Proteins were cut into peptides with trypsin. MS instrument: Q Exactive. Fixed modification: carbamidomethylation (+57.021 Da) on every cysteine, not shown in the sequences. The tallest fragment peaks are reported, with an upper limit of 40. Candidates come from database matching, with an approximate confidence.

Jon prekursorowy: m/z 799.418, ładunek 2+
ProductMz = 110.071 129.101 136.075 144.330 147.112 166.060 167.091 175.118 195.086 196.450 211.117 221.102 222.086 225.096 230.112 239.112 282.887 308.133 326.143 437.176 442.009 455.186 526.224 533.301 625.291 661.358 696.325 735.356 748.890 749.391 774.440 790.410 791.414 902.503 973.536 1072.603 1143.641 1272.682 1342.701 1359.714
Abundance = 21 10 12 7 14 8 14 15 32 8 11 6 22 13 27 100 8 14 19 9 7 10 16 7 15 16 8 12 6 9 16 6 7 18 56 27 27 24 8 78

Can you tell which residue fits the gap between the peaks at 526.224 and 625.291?
The peaks are 99.067 apart, matching valine (V) with residue mass 99.068.

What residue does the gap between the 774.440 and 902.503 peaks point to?
The step is 128.063; glutamine (Q) has residue mass 128.059 and matches it.

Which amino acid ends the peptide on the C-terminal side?
Arginine, R.

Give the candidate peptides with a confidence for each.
{"THSEAVAQLQATSVR": "confident"}

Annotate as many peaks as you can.
- 175.118: y1+
- 533.301: y5+
- 661.358: y6+
- 774.440: y7+
- 902.503: y8+
- 973.536: y9+
- 1072.603: y10+
- 1143.641: y11+
- 1272.682: y12+
- 1359.714: y13+
- 748.890: y14++
- 239.112: b2+
- 326.143: b3+
- 455.186: b4+
- 526.224: b5+
- 625.291: b6+
- 696.325: b7+
- 221.102: b2-H2O+
- 308.133: b3-H2O+
- 437.176: b4-H2O+
- 211.117: a2+
- 790.410: p-H2O++
- 225.096: internal HS
- 110.071: imm H
- 749.391: y14++ isotope